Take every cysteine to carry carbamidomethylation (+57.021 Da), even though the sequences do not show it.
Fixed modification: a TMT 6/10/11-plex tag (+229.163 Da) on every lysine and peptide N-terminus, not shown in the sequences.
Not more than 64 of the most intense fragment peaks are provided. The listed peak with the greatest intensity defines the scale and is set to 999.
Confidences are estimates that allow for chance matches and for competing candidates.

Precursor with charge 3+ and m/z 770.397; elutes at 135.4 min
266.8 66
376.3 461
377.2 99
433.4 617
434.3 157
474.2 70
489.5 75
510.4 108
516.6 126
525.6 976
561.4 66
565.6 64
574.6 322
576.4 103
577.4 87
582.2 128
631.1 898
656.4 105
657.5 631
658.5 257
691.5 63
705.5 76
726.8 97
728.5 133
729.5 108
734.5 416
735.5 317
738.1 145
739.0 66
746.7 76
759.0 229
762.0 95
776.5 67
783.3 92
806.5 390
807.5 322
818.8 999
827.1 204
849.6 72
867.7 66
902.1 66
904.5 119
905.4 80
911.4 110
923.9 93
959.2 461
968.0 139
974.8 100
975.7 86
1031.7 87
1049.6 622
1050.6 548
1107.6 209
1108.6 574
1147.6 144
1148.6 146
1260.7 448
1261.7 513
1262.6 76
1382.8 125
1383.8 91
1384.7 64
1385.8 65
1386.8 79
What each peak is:
  376.3 y1
  489.5 y2
  576.4 y3
  705.5 y4
  433.4 y5²⁺
  1049.6 y7
  525.6 y7²⁺
  582.2 y8²⁺
  759.0 y11²⁺
  923.9 y14²⁺
  959.2 y15²⁺
  510.4 b7²⁺
  1147.6 b8
  574.6 b8²⁺
  1260.7 b9
  631.1 b9²⁺
  867.7 b13²⁺
  911.4 b14²⁺
  1031.7 y7-H2O
  561.4 b3-H2O
  904.5 b6-H2O
  902.1 b14-H2O²⁺
  377.2 y1 13C
  905.4 b6-H2O 13C
Peptide: YADLTED(-h2o)QLPSCESLK
Assignment confidence: speculative
Competing matches: YAD(-h2o)LTEDQLPSCESLK (speculative); YADLTE(-h2o)DQLPSCESLK (speculative)
The peaks do not settle the modification site.

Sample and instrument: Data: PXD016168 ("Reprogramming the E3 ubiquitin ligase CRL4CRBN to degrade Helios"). Biological source: Homo sapiens. Sample details: run type: fraction series; strain: Jurkat; material: cells; health: T-cell acute lymphoblastic leukemia cell line; time: 4 hours; tmt channels: vehicle (DMSO) x3, ALV1 1 µM, ALV2 1 µM; fraction: 15. Enzyme used for proteolysis: trypsin. Mass spectrometer: Orbitrap Fusion Lumos. Fragmentation method: CID. The fragment scans are low resolution (about ±0.5 m/z).